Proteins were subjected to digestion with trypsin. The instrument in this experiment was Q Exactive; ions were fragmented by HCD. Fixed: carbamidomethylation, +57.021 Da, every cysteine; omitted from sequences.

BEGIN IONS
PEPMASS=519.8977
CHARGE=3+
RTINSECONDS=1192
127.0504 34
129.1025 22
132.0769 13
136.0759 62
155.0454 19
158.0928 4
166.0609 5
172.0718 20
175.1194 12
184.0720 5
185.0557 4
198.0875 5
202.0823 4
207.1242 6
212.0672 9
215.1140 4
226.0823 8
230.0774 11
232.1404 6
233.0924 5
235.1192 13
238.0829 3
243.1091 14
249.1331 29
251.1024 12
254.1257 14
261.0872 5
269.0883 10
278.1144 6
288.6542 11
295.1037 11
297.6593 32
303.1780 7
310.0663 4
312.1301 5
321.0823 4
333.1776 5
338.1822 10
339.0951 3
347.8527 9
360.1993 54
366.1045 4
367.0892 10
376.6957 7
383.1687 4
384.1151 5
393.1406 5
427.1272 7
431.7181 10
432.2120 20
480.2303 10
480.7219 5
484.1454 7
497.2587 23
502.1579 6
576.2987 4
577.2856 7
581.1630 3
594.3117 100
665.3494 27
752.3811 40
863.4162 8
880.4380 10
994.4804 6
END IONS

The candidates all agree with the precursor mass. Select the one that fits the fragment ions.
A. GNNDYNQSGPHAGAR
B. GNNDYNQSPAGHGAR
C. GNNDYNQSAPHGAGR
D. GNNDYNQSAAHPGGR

Choose C, GNNDYNQSAPHGAGR.

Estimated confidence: near certain
Labelled peaks: Y immonium = 136.0759; b_2-NH3 = 155.0454; y_1-NH3 = 158.0928; b_2 = 172.0718; y_1 = 175.1194; int. ND-CO = 202.0823; int. PH-CO = 207.1242; y_2-NH3 = 215.1140; int. ND = 230.0774; y_2 = 232.1404; int. PH = 235.1192; int. NQ = 243.1091; y_5++ = 249.1331; b_3-NH3 = 269.0883; int. YN = 278.1144; y_6++ = 297.6593; y_3 = 303.1780; y_7++ = 333.1776; y_4 = 360.1993; y_8++ = 376.6957; b_4-NH3 = 384.1151; int. NDY = 393.1406; y_9-H2O++ = 431.7181; y_9-NH3++ = 432.2120; y_5-NH3 = 480.2303; y_5 = 497.2587; y_6-NH3 = 577.2856; y_6 = 594.3117; y_7 = 665.3494; y_8 = 752.3811; y_9-NH3 = 863.4162; y_9 = 880.4380; y_10 = 994.4804